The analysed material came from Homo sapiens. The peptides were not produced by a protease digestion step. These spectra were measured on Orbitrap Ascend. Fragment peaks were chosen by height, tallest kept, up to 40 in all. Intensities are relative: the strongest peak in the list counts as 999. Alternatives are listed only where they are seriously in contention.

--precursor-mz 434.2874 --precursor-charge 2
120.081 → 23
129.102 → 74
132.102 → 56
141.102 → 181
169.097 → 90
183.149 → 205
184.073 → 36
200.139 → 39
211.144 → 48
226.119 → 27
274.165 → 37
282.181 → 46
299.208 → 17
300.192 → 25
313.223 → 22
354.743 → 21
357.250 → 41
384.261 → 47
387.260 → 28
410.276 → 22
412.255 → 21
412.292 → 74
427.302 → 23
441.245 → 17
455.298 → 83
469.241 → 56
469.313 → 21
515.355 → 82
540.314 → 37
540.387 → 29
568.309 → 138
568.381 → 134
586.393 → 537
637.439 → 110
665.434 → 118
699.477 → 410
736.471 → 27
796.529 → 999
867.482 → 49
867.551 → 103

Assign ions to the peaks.
796.53 -> y8 | 586.39 -> y6 | 699.48 -> y7 | 183.15 -> int PI-CO | 141.10 -> a2 | 169.10 -> b2 | 515.36 -> y5 | 412.29 -> int IAKV | 132.10 -> y1 | 211.14 -> int PI | 384.26 -> int KVGV | 282.18 -> b3 | 200.14 -> int AK | 387.26 -> y4 | 736.47 -> b8 | 313.22 -> int IAK | 410.28 -> int PIAK | 299.21 -> int AKV

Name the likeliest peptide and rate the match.
1. APIAKVGVL, probability 99%

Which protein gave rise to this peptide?
LIM domain and actin-binding protein 1 (LIMA1, Q9UHB6), residues 496 to 504.

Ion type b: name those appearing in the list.
b2, b3 and b8.